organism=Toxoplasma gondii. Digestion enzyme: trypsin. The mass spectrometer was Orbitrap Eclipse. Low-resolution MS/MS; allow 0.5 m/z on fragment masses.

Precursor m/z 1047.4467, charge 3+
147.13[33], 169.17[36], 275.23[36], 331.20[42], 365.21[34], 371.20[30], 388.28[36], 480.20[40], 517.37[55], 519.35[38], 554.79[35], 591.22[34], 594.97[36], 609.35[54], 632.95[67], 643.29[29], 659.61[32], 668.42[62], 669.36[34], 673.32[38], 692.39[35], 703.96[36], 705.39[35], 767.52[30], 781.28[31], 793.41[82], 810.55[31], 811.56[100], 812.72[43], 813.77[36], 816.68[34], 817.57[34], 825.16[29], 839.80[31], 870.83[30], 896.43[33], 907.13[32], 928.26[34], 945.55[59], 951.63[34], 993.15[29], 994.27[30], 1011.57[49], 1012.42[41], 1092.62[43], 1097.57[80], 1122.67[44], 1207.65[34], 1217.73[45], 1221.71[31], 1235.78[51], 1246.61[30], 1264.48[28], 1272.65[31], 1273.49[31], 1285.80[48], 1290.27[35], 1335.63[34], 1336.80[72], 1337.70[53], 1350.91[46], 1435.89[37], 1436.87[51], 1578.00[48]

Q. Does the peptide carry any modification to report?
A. Yes - oxidation on M3, carbamidomethylation on C5 and oxidation on M21.

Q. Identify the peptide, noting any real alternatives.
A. {"AEM[Oxidation]TC[Carbamidomethyl]DGDDPVGAAAEVVDEM[Oxidation]EGEIELQK": "99%"}

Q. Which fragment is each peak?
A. y11 (1336.80), y8 (945.55), y4 (517.37), b5 (609.35), y11 13C (1337.70), y9 (1092.62), y12 (1435.89), y2 (275.23), b14 2+ (703.96), y3 (388.28), b19-H2O 2+ (951.63), y7 (816.68), b11 (1207.65), b13 (1335.63), b8 (896.43), y1 (147.13), y10 (1221.71), b7 (781.28), y3-NH3 or y6-H2O 2+ (371.20), b12 (1264.48)

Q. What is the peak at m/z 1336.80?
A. The ion y11 accounts for m/z 1336.80: the last 11 residues (DEMEGEIELQK), charge 1+.

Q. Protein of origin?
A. Chaperonin cpn60, putative (TGME49_240600, A0A125YM67), residues 534 to 562.